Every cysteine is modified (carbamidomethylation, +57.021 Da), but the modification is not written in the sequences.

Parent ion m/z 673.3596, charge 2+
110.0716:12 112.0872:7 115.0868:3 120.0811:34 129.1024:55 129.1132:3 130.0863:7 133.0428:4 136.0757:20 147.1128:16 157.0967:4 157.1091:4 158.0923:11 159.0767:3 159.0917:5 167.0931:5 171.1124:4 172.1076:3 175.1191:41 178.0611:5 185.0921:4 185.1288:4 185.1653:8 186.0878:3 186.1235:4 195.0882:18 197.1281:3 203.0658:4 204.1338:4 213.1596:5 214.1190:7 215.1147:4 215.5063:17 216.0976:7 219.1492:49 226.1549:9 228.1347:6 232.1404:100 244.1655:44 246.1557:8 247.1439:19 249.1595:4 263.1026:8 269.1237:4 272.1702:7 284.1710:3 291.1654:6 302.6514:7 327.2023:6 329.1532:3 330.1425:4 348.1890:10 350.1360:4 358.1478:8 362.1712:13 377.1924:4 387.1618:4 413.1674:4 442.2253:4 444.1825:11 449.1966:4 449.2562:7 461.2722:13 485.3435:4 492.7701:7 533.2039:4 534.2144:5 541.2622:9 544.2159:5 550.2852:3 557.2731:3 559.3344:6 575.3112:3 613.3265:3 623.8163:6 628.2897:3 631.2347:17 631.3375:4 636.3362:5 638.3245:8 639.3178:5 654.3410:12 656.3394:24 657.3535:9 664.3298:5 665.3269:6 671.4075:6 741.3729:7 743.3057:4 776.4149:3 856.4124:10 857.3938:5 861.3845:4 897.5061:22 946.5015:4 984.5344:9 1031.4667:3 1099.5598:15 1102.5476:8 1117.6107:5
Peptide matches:
1) VFDSPEGEKIPK | 0.99
PTMs: none | Chemical formula: C61H96N14O20 | Explained intensity: 38% | Cleavages seen: 8 of 11 | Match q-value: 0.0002 | Observed mass: 1344.705 Da | Order not shown by the fragments: P5-E6, G7-E8, K9-I10
Ions assigned: 147.1128 y1, 244.1655 y2, 485.3435 y4, 671.4075 y6, 897.5061 y8, 449.2562 y8++, 984.5344 y9, 492.7701 y9++, 1099.5598 y10, 550.2852 y10++, 623.8163 y11++, 247.1439 b2, 362.1712 b3, 1102.5476 b10, 129.1024 y1-H2O, 130.0863 y1-NH3, 226.1549 y2-H2O, 327.2023 y6-H2O++, 219.1492 a2, 350.1360 int. FDS, 413.1674 int. PEGE, 541.2622 int. PEGEK, 654.3410 int. PEGEKI, 120.0811 imm F

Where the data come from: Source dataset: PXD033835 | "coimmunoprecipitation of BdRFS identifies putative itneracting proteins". This sample is of Brachypodium distachyon origin. Sample conditions: material: leaf; health: healthy; extract: co-immunoprecipitation eluate, in-gel trypsin digest. Protease: trypsin. The measurements used Q Exactive HF as the mass spectrometer and HCD for fragmentation.